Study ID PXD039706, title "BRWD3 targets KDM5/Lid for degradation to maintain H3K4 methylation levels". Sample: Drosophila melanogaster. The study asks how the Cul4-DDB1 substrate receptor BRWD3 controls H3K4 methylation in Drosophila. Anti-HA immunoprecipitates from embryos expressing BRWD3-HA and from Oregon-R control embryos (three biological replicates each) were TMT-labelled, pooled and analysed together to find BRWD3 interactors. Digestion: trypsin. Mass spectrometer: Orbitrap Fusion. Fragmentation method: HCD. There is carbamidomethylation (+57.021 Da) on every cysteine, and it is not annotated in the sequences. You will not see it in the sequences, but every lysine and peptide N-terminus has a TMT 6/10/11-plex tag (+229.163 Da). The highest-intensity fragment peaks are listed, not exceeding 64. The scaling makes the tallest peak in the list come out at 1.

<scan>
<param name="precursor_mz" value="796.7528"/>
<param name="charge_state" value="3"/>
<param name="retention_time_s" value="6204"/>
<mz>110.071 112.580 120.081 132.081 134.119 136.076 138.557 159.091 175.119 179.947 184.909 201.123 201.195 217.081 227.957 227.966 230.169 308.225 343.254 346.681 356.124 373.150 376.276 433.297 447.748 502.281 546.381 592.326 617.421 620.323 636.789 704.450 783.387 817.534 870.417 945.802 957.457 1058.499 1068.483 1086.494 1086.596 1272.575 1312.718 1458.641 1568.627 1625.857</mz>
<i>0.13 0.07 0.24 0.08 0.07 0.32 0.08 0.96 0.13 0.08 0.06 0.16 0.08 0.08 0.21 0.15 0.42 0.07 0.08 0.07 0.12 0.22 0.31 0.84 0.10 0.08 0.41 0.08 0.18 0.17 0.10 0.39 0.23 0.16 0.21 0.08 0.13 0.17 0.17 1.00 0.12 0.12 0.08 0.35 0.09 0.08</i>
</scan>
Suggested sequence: NFEYSSEWADLISALGK (prob. 0.99)
Mods: only the fixed ones; Chemical formula: C104[13C]8H168N22[15N]2O33; Calculated mass: 2387.2415 Da; Precursor mass error: -2.1 ppm; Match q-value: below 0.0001; Neutral mass: 2387.237 Da; Order not fixed by the main ion series: N1-E3, A9-D10
Assignments: 1086.494 -> b7+; 159.091 -> W immonium; 433.297 -> y2+; 230.169 -> cleaved tag; 546.381 -> y3+; 704.450 -> y5+; 1458.641 -> b10+; 136.076 -> Y immonium; 376.276 -> y1+; 120.081 -> F immonium; 783.387 -> b4+; 373.150 -> internal WAD; 870.417 -> b5+; 617.421 -> y4+; 1058.499 -> a7+; 620.323 -> b3+; 1068.483 -> b7-H2O+; 817.534 -> y6+; 201.123 -> internal IS; 957.457 -> b6+; 1272.575 -> b8+; 592.326 -> a3+; 217.081 -> internal SE